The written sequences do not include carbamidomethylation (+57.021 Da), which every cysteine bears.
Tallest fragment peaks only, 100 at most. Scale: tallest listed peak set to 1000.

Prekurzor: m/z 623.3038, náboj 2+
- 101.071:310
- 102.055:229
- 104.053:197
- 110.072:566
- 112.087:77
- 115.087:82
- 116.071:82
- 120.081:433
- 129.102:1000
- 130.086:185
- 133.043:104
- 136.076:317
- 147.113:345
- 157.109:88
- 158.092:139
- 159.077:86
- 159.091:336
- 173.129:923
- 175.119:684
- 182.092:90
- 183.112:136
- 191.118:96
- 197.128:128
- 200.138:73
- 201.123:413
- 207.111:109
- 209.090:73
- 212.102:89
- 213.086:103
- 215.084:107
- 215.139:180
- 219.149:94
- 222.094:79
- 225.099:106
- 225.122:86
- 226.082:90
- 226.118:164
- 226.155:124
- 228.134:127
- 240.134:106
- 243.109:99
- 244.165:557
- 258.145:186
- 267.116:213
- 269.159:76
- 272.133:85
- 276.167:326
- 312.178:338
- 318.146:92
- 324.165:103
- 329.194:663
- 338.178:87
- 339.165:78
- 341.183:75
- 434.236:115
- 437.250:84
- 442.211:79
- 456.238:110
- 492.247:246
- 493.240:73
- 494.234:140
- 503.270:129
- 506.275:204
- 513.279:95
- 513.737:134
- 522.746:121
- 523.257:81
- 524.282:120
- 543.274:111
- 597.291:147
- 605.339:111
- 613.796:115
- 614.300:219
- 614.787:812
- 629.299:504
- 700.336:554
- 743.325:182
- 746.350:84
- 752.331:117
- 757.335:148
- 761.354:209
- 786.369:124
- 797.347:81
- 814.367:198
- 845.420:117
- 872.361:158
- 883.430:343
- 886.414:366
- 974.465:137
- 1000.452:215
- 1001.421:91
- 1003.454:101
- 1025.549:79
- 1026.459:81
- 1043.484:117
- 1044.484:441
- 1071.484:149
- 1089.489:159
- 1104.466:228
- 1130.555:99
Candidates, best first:
1. RDEVNEAWAR (firm)
Mods: none | Error: +2.6 ppm | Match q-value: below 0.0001 | Order not shown by the fragments: none
Matched peaks: 175.12 y1 | 503.27 y4 | 746.35 y6 | 845.42 y7 | 974.47 y8 | 1089.49 y9 | 272.13 b2 | 614.30 b5 | 743.33 b6 | 814.37 b7 | 1000.45 b8 | 1071.48 b9 | 157.11 y1-H2O | 158.09 y1-NH3 | 797.35 b7-NH3 | 786.37 a7 | 1043.48 a9 | 614.79 precursor-NH3++ | 102.06 imm(E) | 112.09 imm(R-NH3) | 159.09 imm(W)
Likely co-fragmented peptide: SLGTWAHSETR, charge 2, m/z 622.80; its peaks: 201.12 b2 | 258.15 b3 | 276.17 y2 | 629.30 y5 | 700.34 y6 | 886.41 y7 | 1044.48 y9

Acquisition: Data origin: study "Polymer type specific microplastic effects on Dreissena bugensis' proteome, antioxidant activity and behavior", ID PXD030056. The sample was taken from Dreissena rostriformis bugensis. Recorded for this sample: material: digestive gland. Protease used: trypsin. These spectra were measured on Q Exactive HF-X.